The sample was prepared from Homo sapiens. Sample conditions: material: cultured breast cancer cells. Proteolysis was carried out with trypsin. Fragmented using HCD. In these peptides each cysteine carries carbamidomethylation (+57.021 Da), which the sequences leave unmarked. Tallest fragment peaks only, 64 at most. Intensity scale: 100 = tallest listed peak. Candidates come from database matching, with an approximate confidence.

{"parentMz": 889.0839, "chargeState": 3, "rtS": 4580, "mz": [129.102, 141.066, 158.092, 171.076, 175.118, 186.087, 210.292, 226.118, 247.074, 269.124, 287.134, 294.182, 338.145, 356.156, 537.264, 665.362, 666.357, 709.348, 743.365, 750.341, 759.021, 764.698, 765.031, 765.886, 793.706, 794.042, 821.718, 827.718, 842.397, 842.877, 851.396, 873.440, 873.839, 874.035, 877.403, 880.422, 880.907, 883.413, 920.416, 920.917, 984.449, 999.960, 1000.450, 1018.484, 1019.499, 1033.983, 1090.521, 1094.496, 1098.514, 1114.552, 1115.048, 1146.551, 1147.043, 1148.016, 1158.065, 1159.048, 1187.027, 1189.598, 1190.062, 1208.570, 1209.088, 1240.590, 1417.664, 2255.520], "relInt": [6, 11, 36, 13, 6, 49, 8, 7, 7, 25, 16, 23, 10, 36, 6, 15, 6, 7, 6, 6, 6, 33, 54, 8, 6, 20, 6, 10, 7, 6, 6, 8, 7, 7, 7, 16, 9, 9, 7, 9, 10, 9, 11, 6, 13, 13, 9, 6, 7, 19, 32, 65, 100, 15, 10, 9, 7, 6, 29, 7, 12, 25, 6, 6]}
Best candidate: NATSPQVQRPSFM(+15.99)DYFDKQDFK
How sure: almost certain, 99%
Also possible: none
Modifications: oxidation on M13 | Molecular formula: C118H173N31O38S | Calculated monoisotopic mass: 2664.2279 Da | Error: +0.8 ppm | Explained intensity: 42% | Protein: Serine/threonine-protein kinase 3 (STK3, Q13188) | Position in protein: 382-403 | Organism: Homo sapiens | Precursor neutral mass: 2664.230 Da | Stretches of unproven order: N1-A2, P5-Q6, R9-S11, F12-D14, Y15-D17, Q19-D20, F21-K22
What each peak is:
1146.551: y18++
186.087: b2
356.156: b4-H2O
158.092: a2
1190.062: y19++
269.124: b3-H2O
1240.590: y20++
294.182: y2
287.134: b3
665.362: y5
1033.983: y16++
984.449: y15++
1158.065: y19-CH4SO++
1090.521: y8
883.413: parent-NH3+++
920.917: y14++ 13C
920.416: y14++
793.706: y19+++
129.102: y1-H2O
750.341: y11++
537.264: y4